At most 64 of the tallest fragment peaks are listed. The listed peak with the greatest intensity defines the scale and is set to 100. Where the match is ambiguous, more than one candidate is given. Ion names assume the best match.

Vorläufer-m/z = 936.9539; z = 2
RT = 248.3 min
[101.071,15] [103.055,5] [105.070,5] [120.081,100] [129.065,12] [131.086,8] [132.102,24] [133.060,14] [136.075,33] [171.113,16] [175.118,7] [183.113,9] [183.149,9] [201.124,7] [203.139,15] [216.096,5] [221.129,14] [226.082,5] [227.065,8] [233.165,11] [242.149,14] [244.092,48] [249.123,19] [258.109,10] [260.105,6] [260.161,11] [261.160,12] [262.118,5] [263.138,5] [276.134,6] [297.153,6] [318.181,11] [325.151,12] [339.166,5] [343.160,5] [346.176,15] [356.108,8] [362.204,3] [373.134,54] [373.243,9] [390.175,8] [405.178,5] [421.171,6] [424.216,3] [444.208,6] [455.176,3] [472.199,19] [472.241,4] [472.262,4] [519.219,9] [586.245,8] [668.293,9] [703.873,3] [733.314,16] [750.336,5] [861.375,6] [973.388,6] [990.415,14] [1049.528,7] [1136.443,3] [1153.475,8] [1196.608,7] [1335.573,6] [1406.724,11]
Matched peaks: y1 (132.102); y2 (203.139); y3 (260.161); y4 (373.243); b2 (244.092); b3 (373.134); b4 (472.199); b5 (586.245); b6 (733.314); b7 (861.375); b8 (990.415); b9 (1153.475); y3-H2O (242.149); b2-H2O (226.082); b2-NH3 (227.065); b3-NH3 (356.108); b4-NH3 (455.176); b8-NH3 (973.388); b9-NH3 (1136.443); b11-H2O (1335.573); a2 (216.096); a4 (444.208); int(GA) (129.065); int(LG) (171.113); int(VT-H2O) (183.113); int(VT) (201.124); int(TF-CO) (221.129); int(FL-CO) (233.165); int(TF) (249.123); int(QE) (258.109); int(FL) (261.160); int(NF) (262.118); int(YV) (263.138); int(FQ) (276.134); int(FLG) (318.181); int(EVN-H2O) (325.151); int(EVN) (343.160); int(TFL) (362.204); int(NFQ) (390.175); int(FQE) (405.178); int(QEY) (421.171); int(NFQE) (519.219); imm. Q (101.071); imm. F (120.081); imm. Y (136.075)
Ranking:
1. DQEVNFQEYVTFLGAL, 99%
Modifications: none
Error: -0.5 ppm
Matched intensity: 83%
Bonds covered: 12 of 15
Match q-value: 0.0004
Protein: Protein S100-A6 (S100A6, P06703)
Residues: 65-80

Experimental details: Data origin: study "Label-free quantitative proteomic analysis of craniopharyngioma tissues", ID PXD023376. Sample origin: Homo sapiens. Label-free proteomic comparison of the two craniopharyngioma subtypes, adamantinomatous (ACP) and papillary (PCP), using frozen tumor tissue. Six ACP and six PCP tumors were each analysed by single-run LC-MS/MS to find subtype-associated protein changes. The proteins were cleaved with trypsin. Instrument used: Q Exactive Plus. Fragmentation used: HCD.